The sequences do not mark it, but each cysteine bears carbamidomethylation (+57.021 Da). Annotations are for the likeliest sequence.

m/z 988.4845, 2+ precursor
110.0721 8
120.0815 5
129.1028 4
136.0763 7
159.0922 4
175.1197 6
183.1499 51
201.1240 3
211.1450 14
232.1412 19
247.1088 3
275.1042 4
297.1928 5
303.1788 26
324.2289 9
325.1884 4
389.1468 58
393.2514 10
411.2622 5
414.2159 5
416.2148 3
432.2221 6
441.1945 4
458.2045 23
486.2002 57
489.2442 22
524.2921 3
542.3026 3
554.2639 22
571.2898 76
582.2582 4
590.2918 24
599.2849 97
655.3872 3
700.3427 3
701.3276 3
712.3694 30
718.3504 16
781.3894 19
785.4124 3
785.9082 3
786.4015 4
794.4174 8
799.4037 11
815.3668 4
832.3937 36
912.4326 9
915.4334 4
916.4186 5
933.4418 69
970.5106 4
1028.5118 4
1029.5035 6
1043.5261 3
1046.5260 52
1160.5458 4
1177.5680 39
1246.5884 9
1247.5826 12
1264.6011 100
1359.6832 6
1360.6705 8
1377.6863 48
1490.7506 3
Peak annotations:
175.1197	y(1)
232.1412	y(2)
303.1788	y(3)
432.2221	y(4)
489.2442	y(5)
590.2918	y(6)
718.3504	y(7)
832.3937	y(8)
933.4418	y(9)
1046.5260	y(10)
1177.5680	y(11)
1264.6011	y(12)
1377.6863	y(13)
794.4174	y(15)^2
275.1042	b(2)
389.1468	b(3)
486.2002	b(4)
599.2849	b(5)
712.3694	b(6)
799.4037	b(7)
1043.5261	b(9)
414.2159	y(4)-H2O
700.3427	y(7)-H2O
701.3276	y(7)-NH3
815.3668	y(8)-NH3
915.4334	y(9)-H2O
916.4186	y(9)-NH3
1028.5118	y(10)-H2O
1029.5035	y(10)-NH3
1160.5458	y(11)-NH3
1246.5884	y(12)-H2O
1247.5826	y(12)-NH3
1359.6832	y(13)-H2O
785.4124	y(15)-H2O^2
785.9082	y(15)-NH3^2
582.2582	b(5)-NH3
781.3894	b(7)-H2O
912.4326	b(8)-H2O
247.1088	a(2)
458.2045	a(4)
571.2898	a(5)
183.1499	int(PI-CO)
201.1240	int(LS)
211.1450	int(PI)
324.2289	int(PIL)
325.1884	int(NPI)
411.2622	int(PILS)
542.3026	int(PILSM)
655.3872	int(PILSML)
136.0763	imm. Y
Peptide: (pyro)-QYNPILSMLTNQTGEAGR
Estimated probability: 99%
Modifications: cyclisation to pyroglutamate on the N-terminus; Matched intensity: 92%; Bonds covered: 16 of 17

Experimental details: Origin (species): Homo sapiens. Digestion was done with trypsin. Fragmentation mode: HCD.